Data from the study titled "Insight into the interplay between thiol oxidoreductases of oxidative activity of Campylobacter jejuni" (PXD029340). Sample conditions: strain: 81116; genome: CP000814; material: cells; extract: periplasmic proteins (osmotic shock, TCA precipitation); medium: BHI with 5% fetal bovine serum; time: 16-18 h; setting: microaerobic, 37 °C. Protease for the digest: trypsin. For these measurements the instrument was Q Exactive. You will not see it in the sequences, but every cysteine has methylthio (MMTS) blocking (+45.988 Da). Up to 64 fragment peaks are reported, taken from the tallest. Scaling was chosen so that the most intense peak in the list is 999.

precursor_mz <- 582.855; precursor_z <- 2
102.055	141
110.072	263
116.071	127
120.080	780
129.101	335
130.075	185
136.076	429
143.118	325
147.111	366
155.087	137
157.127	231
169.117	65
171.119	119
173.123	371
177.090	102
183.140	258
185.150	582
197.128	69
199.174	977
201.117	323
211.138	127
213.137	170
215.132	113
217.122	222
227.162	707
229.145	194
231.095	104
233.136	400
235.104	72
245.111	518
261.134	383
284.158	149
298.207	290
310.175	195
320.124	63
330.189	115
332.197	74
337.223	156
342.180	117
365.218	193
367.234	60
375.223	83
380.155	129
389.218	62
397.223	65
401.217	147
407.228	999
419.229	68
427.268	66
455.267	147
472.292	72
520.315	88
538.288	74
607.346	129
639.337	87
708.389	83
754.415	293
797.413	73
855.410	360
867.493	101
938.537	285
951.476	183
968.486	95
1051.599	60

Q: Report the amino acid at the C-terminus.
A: Lysine, symbol K.

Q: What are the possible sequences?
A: ILAIFSLPYK (99%)

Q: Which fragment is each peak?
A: 407.228 [y_3], 120.080 [F immonium], 136.076 [Y immonium], 147.111 [y_1], 129.101 [y_1-18], 754.415 [y_6], 298.207 [b_3], 938.537 [y_8], 310.175 [y_2], 607.346 [y_5], 867.493 [y_7], 520.315 [y_4], 332.197 [internal AIF], 419.229 [internal AIFS], 389.218 [y_3-18], 1051.599 [y_9]

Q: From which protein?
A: M23 family metallopeptidase (FVY41_01060, A0A6F9L5X1), residues 59 to 68 (shared; other genes: 23).

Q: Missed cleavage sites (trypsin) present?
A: None were missed.

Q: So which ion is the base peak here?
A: The m/z 407.228 peak is y_3, meaning the last 3 residues (PYK), charge 1+.